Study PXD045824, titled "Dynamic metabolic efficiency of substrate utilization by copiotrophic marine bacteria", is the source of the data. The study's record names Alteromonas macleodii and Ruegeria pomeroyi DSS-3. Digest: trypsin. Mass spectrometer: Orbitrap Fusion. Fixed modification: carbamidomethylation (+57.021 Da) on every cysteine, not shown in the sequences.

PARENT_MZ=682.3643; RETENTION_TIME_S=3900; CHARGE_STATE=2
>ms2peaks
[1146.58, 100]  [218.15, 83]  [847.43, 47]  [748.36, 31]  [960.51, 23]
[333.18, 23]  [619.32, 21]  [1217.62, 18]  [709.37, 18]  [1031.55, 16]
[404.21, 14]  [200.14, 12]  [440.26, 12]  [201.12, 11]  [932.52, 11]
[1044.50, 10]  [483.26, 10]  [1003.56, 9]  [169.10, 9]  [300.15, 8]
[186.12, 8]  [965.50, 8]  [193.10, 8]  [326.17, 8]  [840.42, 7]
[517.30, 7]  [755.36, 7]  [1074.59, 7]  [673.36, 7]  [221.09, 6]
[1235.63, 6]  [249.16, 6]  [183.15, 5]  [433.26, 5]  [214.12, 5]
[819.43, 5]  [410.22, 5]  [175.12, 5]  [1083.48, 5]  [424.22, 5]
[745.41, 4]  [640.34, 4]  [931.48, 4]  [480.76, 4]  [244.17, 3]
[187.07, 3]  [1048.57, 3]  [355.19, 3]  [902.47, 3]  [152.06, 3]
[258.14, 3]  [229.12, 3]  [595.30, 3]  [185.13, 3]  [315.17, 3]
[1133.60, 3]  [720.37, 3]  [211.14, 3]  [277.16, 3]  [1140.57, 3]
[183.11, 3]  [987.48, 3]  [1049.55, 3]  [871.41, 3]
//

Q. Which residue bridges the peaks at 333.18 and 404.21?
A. Between the peaks lies a gap of 71.03, matching alanine (A), for which the residue mass is 71.04.

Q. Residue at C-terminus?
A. It is lysine (K).

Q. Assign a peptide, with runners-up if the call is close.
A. IYRADEVLADAK
Probability correct: 99%

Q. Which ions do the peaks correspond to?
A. 185.13 is internal LA | 187.07 is internal AD | 200.14 is y2-18 | 201.12 is y2-17 | 218.15 is y2 | 229.12 is internal EV | 249.16 is a2 | 277.16 is b2 | 300.15 is internal LAD | 315.17 is y3-18 | 333.18 is y3 | 404.21 is y4 | 424.22 is b7^2 | 433.26 is b3 | 480.76 is b8^2 | 517.30 is y5 | 619.32 is b5 | 673.36 is prec-18^2 | 720.37 is a6 | 745.41 is y7 | 748.36 is b6 | 819.43 is a7 | 847.43 is b7 | 931.48 is y9 | 932.52 is a8 | 960.51 is b8 | 1003.56 is a9 | 1031.55 is b9 | 1146.58 is b10 | 1217.62 is b11

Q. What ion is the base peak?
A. Ion: b10. m/z: 1146.58. Corresponds to the first 10 residues (IYRADEVLAD), charge 1+.

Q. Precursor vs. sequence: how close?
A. Compared with the calculated m/z (682.3644), the error amounts to -0.2 ppm.

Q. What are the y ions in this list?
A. y2, y3, y4, y5, y7 and y9.

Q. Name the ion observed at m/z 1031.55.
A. m/z 1031.55 is b9: the first 9 residues (IYRADEVLA), charge 1+.